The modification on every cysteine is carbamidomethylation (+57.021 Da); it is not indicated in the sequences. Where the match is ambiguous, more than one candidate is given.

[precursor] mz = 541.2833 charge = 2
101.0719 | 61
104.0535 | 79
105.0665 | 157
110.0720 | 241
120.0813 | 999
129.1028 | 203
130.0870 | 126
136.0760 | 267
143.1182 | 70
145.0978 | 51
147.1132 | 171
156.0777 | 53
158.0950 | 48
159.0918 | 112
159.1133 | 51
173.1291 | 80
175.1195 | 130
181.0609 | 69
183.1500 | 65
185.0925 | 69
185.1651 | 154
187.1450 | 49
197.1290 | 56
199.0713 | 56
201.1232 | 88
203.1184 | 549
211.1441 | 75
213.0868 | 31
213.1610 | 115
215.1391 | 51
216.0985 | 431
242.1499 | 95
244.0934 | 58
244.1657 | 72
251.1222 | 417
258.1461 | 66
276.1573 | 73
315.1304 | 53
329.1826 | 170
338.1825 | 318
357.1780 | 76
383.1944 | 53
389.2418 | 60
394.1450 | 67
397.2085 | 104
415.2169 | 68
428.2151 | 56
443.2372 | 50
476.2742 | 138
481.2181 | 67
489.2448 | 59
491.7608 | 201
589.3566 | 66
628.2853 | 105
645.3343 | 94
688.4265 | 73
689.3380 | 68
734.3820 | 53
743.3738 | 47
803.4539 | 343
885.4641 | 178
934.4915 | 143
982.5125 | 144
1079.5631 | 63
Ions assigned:
ion	m/z
y1 +K	147.1132
y2 +E	276.1573
y3 +I	389.2418
y4 +S	476.2742
y5 +I	589.3566
y6 +V	688.4265
y7 +D	803.4539
y8 +M	934.4915
b3 +FMD	394.1450
y1-H2O	129.1028
y1-NH3	130.0870
y2-H2O	258.1461
a2	251.1222
internal DVIS	415.2169
imm. M	104.0535
imm. F	120.0813
Best match: FMDVISIEK (very strong)
Mods: none
Formula: C49H80N10O15S
Monoisotopic mass: 1080.5525 Da
Precursor mass error: -0.4 ppm
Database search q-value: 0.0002
Order taken from the database: none

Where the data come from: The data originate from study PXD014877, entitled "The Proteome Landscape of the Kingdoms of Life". Recorded for this sample: organism: Gallus gallus; fraction: high-pH fraction 7. Enzyme used for proteolysis: trypsin. Tandem mass spectra were obtained on Q Exactive by means of HCD fragmentation.